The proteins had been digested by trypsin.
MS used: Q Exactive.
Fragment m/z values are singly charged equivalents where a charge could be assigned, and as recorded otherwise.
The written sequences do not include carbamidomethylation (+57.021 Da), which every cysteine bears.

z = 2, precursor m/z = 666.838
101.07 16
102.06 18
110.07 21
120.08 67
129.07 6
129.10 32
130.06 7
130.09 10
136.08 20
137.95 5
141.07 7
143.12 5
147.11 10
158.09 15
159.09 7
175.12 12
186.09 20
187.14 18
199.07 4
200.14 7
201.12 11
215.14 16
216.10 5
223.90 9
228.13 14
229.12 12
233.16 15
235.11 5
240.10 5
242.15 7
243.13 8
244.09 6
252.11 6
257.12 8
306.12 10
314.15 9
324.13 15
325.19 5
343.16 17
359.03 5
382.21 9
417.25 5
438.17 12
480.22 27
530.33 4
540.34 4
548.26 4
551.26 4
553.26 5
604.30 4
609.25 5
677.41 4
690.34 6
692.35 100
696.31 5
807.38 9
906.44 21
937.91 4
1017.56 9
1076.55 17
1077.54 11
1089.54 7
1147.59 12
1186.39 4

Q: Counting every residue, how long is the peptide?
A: 12 residues in total.

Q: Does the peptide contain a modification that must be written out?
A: None to report.

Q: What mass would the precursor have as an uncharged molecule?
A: The expression (m/z − 1.00728) × 2 evaluates to 1331.661 Da.

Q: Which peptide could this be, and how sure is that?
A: NAAGLVDPAYWR [0.99]

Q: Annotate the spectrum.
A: [(692.35, "y5+"), (906.44, "y7+"), (186.09, "b2+"), (136.08, "Y immonium"), (1076.55, "y9+"), (158.09, "a2+"), (1147.59, "y10+"), (175.12, "y1+"), (807.38, "y6+"), (314.15, "b4+"), (257.12, "b3+"), (159.09, "W immonium"), (242.15, "int. AGL"), (240.10, "b3-NH3+")]

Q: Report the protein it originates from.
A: GPI inositol-deacylase (At5g17670, A0A5S9Y515), residues 75 to 86 (not unique: other genes encoding it, 2).

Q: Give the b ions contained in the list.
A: b2, b3 and b4.

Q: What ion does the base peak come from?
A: The ion y5+ accounts for m/z 692.35: the last 5 residues (PAYWR), charge 1+.

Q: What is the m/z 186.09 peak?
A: m/z 186.09 represents b2+, namely the first 2 residues (NA), charge 1+.